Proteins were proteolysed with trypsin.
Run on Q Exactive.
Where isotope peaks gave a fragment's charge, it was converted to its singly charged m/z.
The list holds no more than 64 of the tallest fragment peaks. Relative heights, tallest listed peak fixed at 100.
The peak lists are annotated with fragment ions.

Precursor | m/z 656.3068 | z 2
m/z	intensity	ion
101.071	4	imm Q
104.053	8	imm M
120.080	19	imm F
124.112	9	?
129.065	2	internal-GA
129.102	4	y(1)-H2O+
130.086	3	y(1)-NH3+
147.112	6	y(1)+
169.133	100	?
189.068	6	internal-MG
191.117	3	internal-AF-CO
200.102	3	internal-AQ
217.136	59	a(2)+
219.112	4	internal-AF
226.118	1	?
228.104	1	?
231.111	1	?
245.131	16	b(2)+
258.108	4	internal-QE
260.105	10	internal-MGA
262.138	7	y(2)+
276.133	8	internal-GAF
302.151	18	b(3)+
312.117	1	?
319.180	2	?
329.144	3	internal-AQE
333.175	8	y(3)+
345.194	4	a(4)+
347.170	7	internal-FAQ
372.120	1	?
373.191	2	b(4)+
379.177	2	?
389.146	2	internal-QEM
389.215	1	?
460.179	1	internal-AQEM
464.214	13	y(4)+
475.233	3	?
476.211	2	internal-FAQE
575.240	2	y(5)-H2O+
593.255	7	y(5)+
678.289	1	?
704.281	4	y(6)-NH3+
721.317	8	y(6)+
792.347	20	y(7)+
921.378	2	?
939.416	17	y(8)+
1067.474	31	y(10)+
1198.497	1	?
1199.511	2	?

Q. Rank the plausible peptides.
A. LMGAFAQEMADK (confidence 99%)

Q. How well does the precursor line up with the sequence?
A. -0.6 ppm, based on a calculated m/z of 656.3072.

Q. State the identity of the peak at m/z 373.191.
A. It is b(4)+ at m/z 373.191: the first 4 residues (LMGA), charge 1+.

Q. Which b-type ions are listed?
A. b2, b3 and b4.